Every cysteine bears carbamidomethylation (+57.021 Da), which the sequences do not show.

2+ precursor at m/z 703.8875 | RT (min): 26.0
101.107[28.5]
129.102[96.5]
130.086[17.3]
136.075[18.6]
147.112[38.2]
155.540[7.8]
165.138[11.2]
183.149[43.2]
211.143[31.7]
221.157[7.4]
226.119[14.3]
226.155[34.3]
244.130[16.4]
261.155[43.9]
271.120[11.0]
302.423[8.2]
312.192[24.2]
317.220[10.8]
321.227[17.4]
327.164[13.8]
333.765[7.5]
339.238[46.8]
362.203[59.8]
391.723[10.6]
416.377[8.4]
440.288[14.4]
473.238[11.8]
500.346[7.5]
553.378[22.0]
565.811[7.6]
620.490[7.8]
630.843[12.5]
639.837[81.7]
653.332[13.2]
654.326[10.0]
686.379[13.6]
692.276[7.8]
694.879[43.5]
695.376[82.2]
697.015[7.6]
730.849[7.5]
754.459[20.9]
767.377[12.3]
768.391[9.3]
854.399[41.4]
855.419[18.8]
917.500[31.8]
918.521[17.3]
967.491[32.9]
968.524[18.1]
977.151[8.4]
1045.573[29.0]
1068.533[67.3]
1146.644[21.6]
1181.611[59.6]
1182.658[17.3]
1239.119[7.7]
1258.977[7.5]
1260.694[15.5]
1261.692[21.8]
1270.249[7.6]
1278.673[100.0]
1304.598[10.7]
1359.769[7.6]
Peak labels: 101.107 is a1 | 129.102 is y1-H2O | 130.086 is y1-NH3 | 136.075 is imm. Y | 147.112 is y1 | 183.149 is internal-PL-CO | 211.143 is internal-PL | 226.155 is b2 | 244.130 is y2-NH3 | 261.155 is y2 | 312.192 is b6-NH3++ | 321.227 is b3-H2O | 339.238 is b3 | 362.203 is y3 | 440.288 is b4 | 473.238 is y4-NH3 | 553.378 is b5 | 630.843 is b11++ | 639.837 is y11++ | 653.332 is y5 | 694.879 is p-H2O++ | 695.376 is p-NH3++ | 754.459 is b7 | 767.377 is y6 | 854.399 is y7 | 917.500 is b8 | 967.491 is y8 | 1045.573 is b9 | 1068.533 is y9 | 1181.611 is y10 | 1278.673 is y11
Shortlist:
* KPLTLSNYQTNK [99%]
Mods: none; Protein: Cystatin-B (CSTB, P04080); Position in protein: 78-89

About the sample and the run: The biological source of the sample is Homo sapiens. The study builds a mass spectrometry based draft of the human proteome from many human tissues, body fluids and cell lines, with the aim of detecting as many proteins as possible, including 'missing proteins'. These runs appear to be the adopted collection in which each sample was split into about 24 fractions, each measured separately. Fragmentation used: HCD.